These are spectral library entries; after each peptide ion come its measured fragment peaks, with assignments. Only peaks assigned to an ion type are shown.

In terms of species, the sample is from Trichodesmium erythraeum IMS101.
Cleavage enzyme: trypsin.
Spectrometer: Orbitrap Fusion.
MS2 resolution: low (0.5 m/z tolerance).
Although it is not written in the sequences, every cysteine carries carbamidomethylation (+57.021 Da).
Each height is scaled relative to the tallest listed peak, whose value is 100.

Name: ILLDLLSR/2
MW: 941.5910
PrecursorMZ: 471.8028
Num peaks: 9
175.10 35 y1
199.20 81 a2
227.14 32 b2
488.32 47 y4
603.31 36 y5
604.26 18 y5 isotope
716.40 100 y6
717.42 36 y6 isotope
829.54 27 y7
Certainty: 99%

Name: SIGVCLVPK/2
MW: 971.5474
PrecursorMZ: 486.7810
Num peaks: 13
129.26 8 y1-H2O
147.12 15 y1
173.16 100 a2
201.15 18 b2
226.18 8 y2-H2O
244.20 39 y2
258.19 6 b3
339.25 16 b4-H2O
343.22 6 y3
477.82 5 parent-H2O 2+
616.32 8 y5
772.39 22 y7
773.42 11 y7 isotope
Certainty: 99%

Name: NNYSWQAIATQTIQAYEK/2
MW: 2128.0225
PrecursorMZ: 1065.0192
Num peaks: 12
136.10 36 Y immonium
229.10 100 b2
392.11 61 b3
461.23 32 b4-H2O
510.11 32 y4
638.25 59 y5
1081.56 63 y9
1152.55 49 y10
1153.50 44 y10 isotope
1265.68 54 y11
1336.54 47 y12
1337.68 39 y12 isotope
Certainty: 99%

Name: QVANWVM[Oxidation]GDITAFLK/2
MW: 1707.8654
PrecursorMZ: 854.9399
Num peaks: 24
129.13 22 y1-H2O
147.06 33 y1
159.05 38 W immonium
200.11 100 a2
228.12 53 b2
260.19 41 y2
281.19 25 b3-H2O
282.14 35 b3-NH3
299.13 25 b3
395.14 26 b4-H2O
396.15 30 b4-NH3
407.33 41 y3
413.20 22 b4
478.26 51 y4
579.32 55 y5
581.26 24 b5-H2O
582.25 62 b5-NH3
583.22 22 b5-NH3 isotope
692.39 43 y6
864.46 60 y8
865.45 26 y8 isotope
1011.50 71 y9
1012.52 27 y9 isotope
1110.61 44 y10
Certainty: 99%

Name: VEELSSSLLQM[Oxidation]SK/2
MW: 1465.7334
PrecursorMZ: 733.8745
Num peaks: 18
201.13 79 a2
229.08 100 b2
358.16 66 b3
359.17 13 b3 isotope
381.11 35 y3
491.21 14 y4-H2O
492.21 20 y4-NH3
509.22 24 y4
558.30 22 b5
622.30 46 y5
822.49 24 y7
845.47 21 b8
909.47 24 y8
910.41 15 y8 isotope
996.46 59 y9
997.50 24 y9 isotope
1109.60 20 y10
1238.60 16 y11
Certainty: 99%